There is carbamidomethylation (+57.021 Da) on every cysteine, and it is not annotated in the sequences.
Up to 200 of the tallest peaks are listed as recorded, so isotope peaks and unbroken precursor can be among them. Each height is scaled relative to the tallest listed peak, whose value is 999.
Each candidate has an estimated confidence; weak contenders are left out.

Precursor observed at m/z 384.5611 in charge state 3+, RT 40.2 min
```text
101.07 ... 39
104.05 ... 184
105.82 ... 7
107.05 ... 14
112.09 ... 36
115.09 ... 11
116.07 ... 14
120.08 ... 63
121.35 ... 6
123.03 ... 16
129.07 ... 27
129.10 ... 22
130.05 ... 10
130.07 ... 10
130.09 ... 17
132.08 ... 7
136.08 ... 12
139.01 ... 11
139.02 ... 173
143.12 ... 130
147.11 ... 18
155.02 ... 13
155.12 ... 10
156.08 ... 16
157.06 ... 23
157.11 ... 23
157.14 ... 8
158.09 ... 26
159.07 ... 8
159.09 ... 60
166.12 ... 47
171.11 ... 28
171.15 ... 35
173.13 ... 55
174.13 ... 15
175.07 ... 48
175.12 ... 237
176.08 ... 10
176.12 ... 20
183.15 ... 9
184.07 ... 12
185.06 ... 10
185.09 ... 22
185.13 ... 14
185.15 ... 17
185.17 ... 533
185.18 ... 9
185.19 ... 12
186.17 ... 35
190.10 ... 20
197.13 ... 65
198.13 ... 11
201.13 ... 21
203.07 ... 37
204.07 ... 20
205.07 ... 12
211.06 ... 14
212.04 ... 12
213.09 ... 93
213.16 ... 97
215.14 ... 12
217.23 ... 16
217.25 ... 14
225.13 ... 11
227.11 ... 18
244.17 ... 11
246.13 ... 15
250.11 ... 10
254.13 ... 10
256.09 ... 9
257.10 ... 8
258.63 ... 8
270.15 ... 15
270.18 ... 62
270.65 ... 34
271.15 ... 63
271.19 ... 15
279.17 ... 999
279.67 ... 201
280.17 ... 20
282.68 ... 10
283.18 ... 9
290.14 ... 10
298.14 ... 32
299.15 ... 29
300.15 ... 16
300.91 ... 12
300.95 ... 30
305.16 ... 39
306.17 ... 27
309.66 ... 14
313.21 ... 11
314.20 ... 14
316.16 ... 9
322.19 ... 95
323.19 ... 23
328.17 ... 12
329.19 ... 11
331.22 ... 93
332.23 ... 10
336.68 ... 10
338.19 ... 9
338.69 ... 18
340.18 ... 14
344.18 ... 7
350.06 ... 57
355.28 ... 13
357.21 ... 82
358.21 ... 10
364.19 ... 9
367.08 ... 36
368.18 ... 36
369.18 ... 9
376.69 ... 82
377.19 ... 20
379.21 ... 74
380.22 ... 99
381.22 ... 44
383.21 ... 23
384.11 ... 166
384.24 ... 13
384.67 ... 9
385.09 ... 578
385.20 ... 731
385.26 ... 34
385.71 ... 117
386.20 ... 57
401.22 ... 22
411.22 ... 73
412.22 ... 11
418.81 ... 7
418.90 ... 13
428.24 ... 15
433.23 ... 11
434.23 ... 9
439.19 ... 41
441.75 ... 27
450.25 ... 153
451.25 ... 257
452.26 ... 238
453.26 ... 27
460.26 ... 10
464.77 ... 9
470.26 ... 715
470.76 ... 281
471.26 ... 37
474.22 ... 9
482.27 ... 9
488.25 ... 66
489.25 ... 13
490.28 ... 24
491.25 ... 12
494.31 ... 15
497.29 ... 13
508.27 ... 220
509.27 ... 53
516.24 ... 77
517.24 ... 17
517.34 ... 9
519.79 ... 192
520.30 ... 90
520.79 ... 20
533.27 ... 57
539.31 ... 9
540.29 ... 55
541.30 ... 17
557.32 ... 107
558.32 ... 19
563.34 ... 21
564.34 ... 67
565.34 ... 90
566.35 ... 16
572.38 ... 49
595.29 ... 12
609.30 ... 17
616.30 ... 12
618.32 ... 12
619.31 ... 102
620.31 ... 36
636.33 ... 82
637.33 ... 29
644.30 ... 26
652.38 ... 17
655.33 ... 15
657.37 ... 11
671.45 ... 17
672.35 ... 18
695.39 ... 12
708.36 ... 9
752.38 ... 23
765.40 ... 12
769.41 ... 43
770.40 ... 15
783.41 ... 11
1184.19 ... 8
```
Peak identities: 175.12 y1 +R | 331.22 y2 +R | 166.12 y2²⁺ | 557.32 y4 +PE | 279.17 y4²⁺ | 672.35 y5 +D | 336.68 y5²⁺ | 769.41 y6 +P | 441.75 y7²⁺ +L | 470.26 y8²⁺ +G | 519.79 y9²⁺ +V | 213.16 b2 +LV | 270.18 b3 +G | 157.11 y1-H2O | 158.09 y1-NH3 | 313.21 y2-H2O | 314.20 y2-NH3 | 539.31 y4-H2O | 540.29 y4-NH3 | 270.65 y4-NH3²⁺ | 655.33 y5-NH3 | 328.17 y5-NH3²⁺ | 752.38 y6-NH3 | 376.69 y6-NH3²⁺ | 185.17 a2 | 143.12 internal GL-CO | 171.11 internal GL | 185.09 internal PD-CO | 213.09 internal PD | 227.11 internal PE | 383.21 internal PER | 439.19 internal PDPE | 595.29 internal PDPER | 112.09 imm R-NH3 | 176.12 y1+i | 186.17 a2+i | 271.19 b3+i | 279.67 y4²⁺+i | 280.17 y4²⁺+2i | 332.23 y2+i | 377.19 y6-NH3²⁺+i | 470.76 y8²⁺+i | 471.26 y8²⁺+2i | 520.30 y9²⁺+i | 520.79 y9²⁺+2i | 541.30 y4-NH3+i | 558.32 y4+i | 770.40 y6+i
Peptide call: LVGLPDPERR
Match probability: 99%
Elemental formula: C50H86N16O15 | Theoretical neutral mass: 1150.6459 Da | Error: +13.5 ppm | Explained intensity: 43% | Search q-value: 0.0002 | Precursor neutral mass: 1150.661 Da | Order not shown by the fragments: P7-E8
Probable second peptide in the scan: RNNMQWFR/3 at m/z 384.53, with 271.15 b2 | 322.19 y2 | 508.27 y3 | 516.24 b4 | 636.33 y4 | 644.30 b5

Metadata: The proteins had been digested by trypsin. The instrument was Q Exactive HF-X, and the fragmentation method was HCD.